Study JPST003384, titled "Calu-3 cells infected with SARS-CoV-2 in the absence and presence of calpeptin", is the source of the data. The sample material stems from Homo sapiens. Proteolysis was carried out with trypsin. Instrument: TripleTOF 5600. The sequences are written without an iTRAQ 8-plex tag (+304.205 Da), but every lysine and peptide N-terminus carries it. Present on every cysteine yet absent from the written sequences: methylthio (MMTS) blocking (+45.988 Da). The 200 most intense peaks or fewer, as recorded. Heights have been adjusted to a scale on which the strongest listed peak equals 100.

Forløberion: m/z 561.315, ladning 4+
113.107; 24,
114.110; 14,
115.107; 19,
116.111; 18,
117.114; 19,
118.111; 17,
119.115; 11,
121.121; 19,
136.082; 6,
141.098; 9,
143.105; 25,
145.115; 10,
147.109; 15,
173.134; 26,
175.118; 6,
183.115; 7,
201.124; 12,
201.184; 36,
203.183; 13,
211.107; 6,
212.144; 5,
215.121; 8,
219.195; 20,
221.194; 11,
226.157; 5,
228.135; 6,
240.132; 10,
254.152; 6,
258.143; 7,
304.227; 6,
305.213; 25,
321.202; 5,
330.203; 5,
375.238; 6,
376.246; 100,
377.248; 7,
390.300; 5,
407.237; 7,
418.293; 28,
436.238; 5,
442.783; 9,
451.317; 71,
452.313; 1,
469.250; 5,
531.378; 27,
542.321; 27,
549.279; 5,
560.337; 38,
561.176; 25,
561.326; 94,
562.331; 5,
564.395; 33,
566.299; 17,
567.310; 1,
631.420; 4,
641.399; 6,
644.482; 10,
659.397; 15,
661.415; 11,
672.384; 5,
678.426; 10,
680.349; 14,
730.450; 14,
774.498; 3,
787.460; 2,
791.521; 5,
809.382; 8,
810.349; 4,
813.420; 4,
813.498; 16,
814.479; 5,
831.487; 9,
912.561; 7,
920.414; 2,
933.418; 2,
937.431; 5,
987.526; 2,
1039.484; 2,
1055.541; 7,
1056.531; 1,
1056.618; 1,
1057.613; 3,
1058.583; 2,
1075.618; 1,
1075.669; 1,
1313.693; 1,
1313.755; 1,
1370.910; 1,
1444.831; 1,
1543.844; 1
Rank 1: APSVATVGSICDLNLK
Certainty: confident, 99%
Lower-ranked matches: none found
Modifications: only the fixed ones; Chemical formula: C83[13C]14H168N24[15N]2O29S2; Bond coverage: 9 of 15; Neutral mass: 2241.231 Da; Residues the ladder does not order: P2-V4, V7-I10, C11-D12
Annotation: 451.317 is y1 | 226.157 is y1 2+ | 564.395 is y2 | 678.426 is y3 | 791.521 is y4 | 1055.541 is y6 | 376.246 is b1 | 659.397 is b4 | 730.450 is b5 | 831.487 is b6 | 661.415 is y3-NH3 | 774.498 is y4-NH3 | 542.321 is b3-H2O | 641.399 is b4-H2O | 240.132 is SVA-H2O internal | 258.143 is SVA internal | 113.107 is reporter ion | 114.110 is reporter ion | 115.107 is reporter ion | 116.111 is reporter ion | 117.114 is reporter ion | 118.111 is reporter ion | 119.115 is reporter ion | 121.121 is reporter ion | 377.248 is b1 isotope